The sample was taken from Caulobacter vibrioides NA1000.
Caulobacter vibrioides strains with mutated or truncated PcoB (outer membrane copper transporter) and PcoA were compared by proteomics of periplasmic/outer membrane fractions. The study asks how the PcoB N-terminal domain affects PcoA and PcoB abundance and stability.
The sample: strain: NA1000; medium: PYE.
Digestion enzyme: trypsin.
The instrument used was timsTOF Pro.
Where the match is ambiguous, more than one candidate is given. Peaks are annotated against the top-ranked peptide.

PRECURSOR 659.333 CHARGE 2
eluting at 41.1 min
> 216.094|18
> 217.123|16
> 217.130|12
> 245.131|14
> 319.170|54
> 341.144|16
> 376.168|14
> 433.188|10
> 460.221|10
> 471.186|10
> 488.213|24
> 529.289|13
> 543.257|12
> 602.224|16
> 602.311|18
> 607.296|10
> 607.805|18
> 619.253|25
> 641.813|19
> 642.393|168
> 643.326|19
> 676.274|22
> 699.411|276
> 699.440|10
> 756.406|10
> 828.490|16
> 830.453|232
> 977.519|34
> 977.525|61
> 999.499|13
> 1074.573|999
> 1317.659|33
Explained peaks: 319.17 [y3] | 642.39 [y6] | 699.41 [y7] | 830.45 [y8] | 977.53 [y9] | 1074.57 [y10] | 602.31 [y11 2+] | 341.14 [b3] | 488.21 [b4] | 619.25 [b5] | 676.27 [b6] | 999.50 [b9] | 471.19 [b4-NH3] | 602.22 [b5-NH3] | 460.22 [a4] | 1317.66 [precursor] | 376.17 [int. PFM] | 433.19 [int. PFMG] | 643.33 [int. PFMGPL]
Call: NEPFMGPLISGR
Est. probability: 0.99
Share of listed intensity explained: 91%; Bonds covered: 7 of 11; Measured neutral mass: 1316.651 Da; Termini: one end was not made by the enzyme; Residues whose order the peaks leave open: P7-I9, S10-R12